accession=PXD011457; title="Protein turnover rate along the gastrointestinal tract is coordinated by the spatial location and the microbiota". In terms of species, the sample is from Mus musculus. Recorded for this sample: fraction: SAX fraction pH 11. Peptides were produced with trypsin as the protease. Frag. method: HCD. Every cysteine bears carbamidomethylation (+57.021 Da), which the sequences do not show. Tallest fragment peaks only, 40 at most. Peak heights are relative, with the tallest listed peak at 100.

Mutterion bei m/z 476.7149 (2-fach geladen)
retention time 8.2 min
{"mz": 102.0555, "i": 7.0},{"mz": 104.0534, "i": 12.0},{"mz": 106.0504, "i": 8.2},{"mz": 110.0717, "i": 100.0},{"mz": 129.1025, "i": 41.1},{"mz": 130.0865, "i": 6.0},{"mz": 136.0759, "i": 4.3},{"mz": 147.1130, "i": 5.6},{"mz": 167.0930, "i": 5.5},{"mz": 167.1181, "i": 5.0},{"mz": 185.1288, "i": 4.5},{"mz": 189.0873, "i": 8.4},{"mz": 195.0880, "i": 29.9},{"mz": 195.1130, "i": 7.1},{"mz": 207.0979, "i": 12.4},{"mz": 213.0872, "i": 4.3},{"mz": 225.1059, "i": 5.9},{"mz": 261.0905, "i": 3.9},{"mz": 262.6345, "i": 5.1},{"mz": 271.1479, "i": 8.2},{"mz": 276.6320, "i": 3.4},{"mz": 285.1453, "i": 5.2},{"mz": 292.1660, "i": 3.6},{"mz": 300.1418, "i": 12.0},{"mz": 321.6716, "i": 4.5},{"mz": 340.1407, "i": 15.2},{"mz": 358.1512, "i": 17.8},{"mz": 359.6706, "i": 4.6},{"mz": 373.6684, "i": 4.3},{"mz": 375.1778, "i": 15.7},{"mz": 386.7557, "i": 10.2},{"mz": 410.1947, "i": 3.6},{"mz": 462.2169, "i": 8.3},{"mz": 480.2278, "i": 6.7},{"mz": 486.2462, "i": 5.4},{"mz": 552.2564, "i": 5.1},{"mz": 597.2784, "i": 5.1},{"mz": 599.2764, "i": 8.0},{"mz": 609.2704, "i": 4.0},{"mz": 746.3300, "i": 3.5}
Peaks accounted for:
102.0555,imm(E)
104.0534,imm(M)
106.0504,y_1
110.0717,imm(H)
136.0759,imm(Y)
167.0930,a_2
189.0873,y_2-H2O
195.0880,b_2
207.0979,y_2
261.0905,internal ME
292.1660,internal YK
300.1418,b_5-H2O^2+
340.1407,b_3-H2O
358.1512,b_3
373.6684,b_6^2+
480.2278,internal GYKM
486.2462,b_4
599.2764,b_5-H2O
746.3300,b_6
Possible identities: {"HGYKMETS": "99%"}
Bonds covered: 5 of 7
Protein: 26S proteasome complex subunit SEM1 (Sem1, P60897)
Protein positions: 63-70
Organism: Mus musculus